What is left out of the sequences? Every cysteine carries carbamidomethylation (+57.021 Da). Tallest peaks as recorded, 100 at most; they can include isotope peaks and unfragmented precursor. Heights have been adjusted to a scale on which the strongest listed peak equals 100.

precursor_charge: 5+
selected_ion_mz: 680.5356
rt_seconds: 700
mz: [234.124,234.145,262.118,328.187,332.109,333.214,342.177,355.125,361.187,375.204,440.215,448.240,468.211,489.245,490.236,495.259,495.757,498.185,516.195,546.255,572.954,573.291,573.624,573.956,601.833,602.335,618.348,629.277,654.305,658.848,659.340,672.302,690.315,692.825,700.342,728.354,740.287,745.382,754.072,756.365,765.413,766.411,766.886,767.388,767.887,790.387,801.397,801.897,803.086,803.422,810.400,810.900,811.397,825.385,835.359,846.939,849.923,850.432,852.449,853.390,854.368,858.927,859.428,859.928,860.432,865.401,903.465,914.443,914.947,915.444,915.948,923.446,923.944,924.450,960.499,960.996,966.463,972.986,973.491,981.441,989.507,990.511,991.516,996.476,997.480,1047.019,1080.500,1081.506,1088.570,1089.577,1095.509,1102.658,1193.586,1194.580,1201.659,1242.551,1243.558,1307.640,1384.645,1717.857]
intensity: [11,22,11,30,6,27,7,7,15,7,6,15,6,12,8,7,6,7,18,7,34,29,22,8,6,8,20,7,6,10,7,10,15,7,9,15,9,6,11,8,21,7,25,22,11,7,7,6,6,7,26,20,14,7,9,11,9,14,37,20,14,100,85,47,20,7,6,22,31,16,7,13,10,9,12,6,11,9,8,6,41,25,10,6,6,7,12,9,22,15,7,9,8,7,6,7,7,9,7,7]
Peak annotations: no assignments
Rank 1: not identified

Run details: Sample conditions: organism: Helicobacter pylori. The protein sample was treated with trypsin for digestion.